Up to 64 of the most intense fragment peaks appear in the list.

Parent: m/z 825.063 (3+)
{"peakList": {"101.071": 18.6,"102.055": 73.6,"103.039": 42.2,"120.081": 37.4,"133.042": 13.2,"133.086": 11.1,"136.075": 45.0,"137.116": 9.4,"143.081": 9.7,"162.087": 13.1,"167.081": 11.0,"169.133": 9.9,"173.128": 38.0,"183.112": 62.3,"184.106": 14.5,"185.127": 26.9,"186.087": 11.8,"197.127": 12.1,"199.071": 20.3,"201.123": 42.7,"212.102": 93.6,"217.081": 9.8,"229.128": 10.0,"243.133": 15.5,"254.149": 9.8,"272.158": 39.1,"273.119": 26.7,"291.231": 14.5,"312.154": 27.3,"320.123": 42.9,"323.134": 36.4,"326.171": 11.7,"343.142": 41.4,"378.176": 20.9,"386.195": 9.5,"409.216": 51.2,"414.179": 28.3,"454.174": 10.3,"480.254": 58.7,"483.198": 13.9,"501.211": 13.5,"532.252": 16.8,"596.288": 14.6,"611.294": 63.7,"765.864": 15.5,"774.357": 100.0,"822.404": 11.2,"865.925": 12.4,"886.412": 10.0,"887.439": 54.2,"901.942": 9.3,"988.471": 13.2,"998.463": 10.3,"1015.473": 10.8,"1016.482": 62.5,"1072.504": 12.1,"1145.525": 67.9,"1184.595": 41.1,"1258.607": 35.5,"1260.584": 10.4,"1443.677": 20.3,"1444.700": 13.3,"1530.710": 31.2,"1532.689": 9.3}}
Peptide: LSEPNMASISGQLEELYMAHSR(+10.01) 0.99
PTMs: a heavy SILAC label on R22
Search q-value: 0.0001
Source protein: Nucleolar MIF4G domain-containing protein 1 (NOM1, Q5C9Z4)
Protein positions: 372-393
Protein's organism: Homo sapiens
Neutral mass: 2472.167 Da
Residues whose order the peaks leave open: L1-S2, P4-A7, G11-Q12
Annotation: y6 (774.36), internal PN (212.10), imm. E (102.06), y9 (1145.53), y5 (611.29), y8 (1016.48), b2-18 (183.11), y4 (480.25), y7 (887.44), y3 (409.22), imm. Y (136.08), b2 (201.12), internal PNM (343.14), y2 (272.16), a2 (173.13), y10 (1258.61), y13 (1530.71), internal PNMA (414.18), b3-18 (312.15), y1 (185.13), internal SGQ (273.12), internal SE-18 (199.07), y12 (1443.68), imm. Q (101.07), y13(2+) (765.86), internal LE (243.13), internal PN-28 (184.11), internal PNMAS (501.21), y15(2+) (865.93), y19(2+) (1072.50), internal GQ (186.09), y14(2+) (822.40), y18-17(2+) (1015.47), y8-18 (998.46), y2-18 (254.15), internal SE (217.08)

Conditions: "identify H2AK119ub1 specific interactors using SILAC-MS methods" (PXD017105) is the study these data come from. Organism(s): Homo sapiens. Protease used: trypsin. MS instrument: Q Exactive | fragmentation: HCD.